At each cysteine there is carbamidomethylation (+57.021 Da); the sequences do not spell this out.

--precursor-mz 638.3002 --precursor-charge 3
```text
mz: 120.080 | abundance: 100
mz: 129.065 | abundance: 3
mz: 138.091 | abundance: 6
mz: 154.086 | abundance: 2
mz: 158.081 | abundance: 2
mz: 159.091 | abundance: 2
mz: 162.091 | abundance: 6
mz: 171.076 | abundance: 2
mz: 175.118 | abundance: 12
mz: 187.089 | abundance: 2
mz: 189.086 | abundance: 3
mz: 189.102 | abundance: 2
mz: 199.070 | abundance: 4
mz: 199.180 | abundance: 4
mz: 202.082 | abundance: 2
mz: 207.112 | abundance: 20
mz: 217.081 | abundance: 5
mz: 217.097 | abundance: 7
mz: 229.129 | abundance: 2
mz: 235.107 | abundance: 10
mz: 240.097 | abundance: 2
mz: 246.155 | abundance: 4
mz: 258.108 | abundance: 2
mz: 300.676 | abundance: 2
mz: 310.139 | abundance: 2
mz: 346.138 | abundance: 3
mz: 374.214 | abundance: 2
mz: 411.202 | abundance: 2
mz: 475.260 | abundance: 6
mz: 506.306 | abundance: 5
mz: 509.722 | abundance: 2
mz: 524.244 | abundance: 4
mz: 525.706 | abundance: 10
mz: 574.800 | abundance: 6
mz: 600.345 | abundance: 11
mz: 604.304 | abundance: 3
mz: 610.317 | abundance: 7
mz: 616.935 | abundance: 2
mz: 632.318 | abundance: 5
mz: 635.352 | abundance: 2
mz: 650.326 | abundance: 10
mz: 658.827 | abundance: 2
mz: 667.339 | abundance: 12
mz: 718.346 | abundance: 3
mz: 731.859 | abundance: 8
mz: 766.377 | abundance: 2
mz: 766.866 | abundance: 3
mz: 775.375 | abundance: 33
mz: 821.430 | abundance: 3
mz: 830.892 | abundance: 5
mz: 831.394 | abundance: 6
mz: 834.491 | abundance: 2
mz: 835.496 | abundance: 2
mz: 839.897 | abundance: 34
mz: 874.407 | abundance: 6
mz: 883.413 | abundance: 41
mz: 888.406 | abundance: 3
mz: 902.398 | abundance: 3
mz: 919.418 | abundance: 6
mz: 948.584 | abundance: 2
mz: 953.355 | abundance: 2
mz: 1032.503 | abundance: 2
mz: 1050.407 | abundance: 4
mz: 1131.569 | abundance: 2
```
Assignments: [(120.08, "F immonium"), (883.41, "y15^2"), (839.90, "y14^2"), (775.38, "y13^2"), (207.11, "a2"), (667.34, "y11^2"), (175.12, "y1"), (235.11, "b2"), (731.86, "y12^2"), (217.10, "b2-H2O"), (610.32, "y10^2"), (831.39, "y14-H2O^2+i"), (874.41, "y15-H2O^2"), (574.80, "y9^2"), (830.89, "y14-H2O^2"), (217.08, "internal-SE"), (506.31, "y4"), (246.16, "y2"), (199.07, "internal-SE-H2O"), (189.09, "internal-SE-CO"), (346.14, "b3-H2O"), (821.43, "y6"), (766.87, "y13-NH3^2"), (129.07, "internal-AG"), (1131.57, "y9-NH3"), (159.09, "W immonium"), (658.83, "y11-NH3^2"), (229.13, "y2-NH3"), (766.38, "y13-H2O^2"), (635.35, "y5")]
Interpretation: FSESENAGNRWEFLAR
How sure: confident, 99%
Calculated monoisotopic mass: 1911.8864 Da | Error: -4.0 ppm | Matched intensity: 74% | Bond coverage: 12 of 15 | Source protein: Ammonia monooxygenase subunit B (amoB, A0A060HVN7) | Protein's organism: Nitrososphaera viennensis | Observed mass: 1911.879 Da | Residues the ladder does not order: G8-R10, F13-L14

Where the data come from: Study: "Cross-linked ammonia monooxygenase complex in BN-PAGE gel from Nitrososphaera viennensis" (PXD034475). The biological source of the sample is Nitrososphaera viennensis EN76. The study investigates the subunit composition and structure of the archaeal ammonia monooxygenase (AMO) complex. This dataset holds the in-gel DSSO cross-linking of the AMO band cut from a blue-native PAGE gel of Nitrososphaera viennensis membrane extracts, one sample measured with and without FAIMS at several compensation voltages. Sample conditions: strain: EN76; material: membrane protein complex (ammonia monooxygenase band); treatment: DSSO cross-linking; medium: freshwater medium with ammonium chloride and pyruvate, continuous culture; extract: DDM membrane extract, BN-PAGE band 7. Enzyme used for proteolysis: trypsin. Peptides were fragmented with HCD and the spectra were recorded on Q Exactive HF.